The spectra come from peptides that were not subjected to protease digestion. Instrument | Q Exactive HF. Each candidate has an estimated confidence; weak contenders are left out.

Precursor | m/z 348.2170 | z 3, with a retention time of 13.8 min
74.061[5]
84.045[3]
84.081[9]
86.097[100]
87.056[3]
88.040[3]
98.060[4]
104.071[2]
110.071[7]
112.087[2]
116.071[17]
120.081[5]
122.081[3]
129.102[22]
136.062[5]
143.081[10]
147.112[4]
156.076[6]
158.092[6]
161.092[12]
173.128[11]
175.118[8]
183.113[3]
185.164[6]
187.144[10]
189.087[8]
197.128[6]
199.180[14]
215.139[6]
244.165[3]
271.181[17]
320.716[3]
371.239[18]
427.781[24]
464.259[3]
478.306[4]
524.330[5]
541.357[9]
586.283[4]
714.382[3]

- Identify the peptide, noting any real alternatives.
  STITVPLRR
Confidence in the match: 99%

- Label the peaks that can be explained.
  {"86.097": "Imm-L/I", "427.781": "y7 2+", "371.239": "y6 2+", "271.181": "y4 2+", "161.092": "a2", "187.144": "internal TI-CO", "541.357": "y4", "189.087": "b2", "175.118": "y1", "215.139": "internal TI", "158.092": "y1-NH3", "197.128": "internal VP", "524.330": "y4-NH3", "74.061": "Imm-T", "478.306": "y8 2+", "320.716": "y5 2+", "112.087": "Imm-R-NH3"}

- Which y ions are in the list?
  y1, y4, y5, y6, y7 and y8.

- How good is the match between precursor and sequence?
  We calculate m/z 348.2171, so the error is -0.3 ppm.

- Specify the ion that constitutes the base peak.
  At m/z 86.097 the ion is Imm-L/I, which denotes the immonium ion of leucine or isoleucine.